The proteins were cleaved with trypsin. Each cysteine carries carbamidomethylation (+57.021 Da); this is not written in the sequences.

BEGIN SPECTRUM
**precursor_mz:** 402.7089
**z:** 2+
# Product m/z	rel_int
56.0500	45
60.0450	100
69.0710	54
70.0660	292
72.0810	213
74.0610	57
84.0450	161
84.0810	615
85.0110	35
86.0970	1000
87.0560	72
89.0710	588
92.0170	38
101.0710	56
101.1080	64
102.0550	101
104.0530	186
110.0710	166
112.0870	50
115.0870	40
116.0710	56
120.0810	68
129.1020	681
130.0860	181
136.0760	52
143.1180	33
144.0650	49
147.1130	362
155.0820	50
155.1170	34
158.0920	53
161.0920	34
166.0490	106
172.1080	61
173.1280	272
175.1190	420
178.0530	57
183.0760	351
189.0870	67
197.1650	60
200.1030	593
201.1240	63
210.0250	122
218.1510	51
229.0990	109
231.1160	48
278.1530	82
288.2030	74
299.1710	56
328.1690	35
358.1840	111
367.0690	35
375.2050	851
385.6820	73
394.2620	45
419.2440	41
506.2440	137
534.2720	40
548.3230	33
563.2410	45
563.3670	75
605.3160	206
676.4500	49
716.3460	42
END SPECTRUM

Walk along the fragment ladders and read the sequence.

The precursor at m/z 402.7089 with charge 2+ has a neutral mass of 803.403 Da.

Start at 19.018 (water plus a proton) and follow the y series from the C-terminus:
y1 147.1130: +128.0952 = K
y2 278.1530: +131.0400 = M
y3 375.2050: +97.0520 = P
y4 506.2440: +131.0390 = M
y5 605.3160: +99.0720 = V
Last y ion to whole peptide (MH+): 199.09 = possibly A + Q (order not shown)

b-ion ladder, read starting at the N-terminus, from a single proton (1.007):
b2 200.1030: +199.0957 = possibly A + Q (order not shown)
b3 299.1710: +99.0680 = V

These singly charged ions give only part of the sequence: {199.0957}VMPMK.

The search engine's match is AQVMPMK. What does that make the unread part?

- AQ: calculated 199.096, observed 199.0957
The whole peptide comes to 803.403 Da, against 803.403 measured.

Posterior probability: 99%
Fragment matches:
| m/z | ion |
|---|---|
| 375.21 | y3 |
| 129.10 | y1-H2O |
| 84.08 | imm K-NH3 |
| 200.10 | b2 |
| 147.11 | y1 |
| 183.08 | b2-NH3 |
| 70.07 | imm P |
| 72.08 | imm V |
| 605.32 | y5 |
| 104.05 | imm M |
| 130.09 | y1-NH3 |
| 84.05 | imm Q-NH3 |
| 506.24 | y4 |
| 358.18 | y3-NH3 |
| 278.15 | y2 |
| 101.11 | imm K |
| 172.11 | a2 |
| 101.07 | imm Q |
| 299.17 | b3 |
| 716.35 | y6-NH3 |
| 328.17 | internal VMP |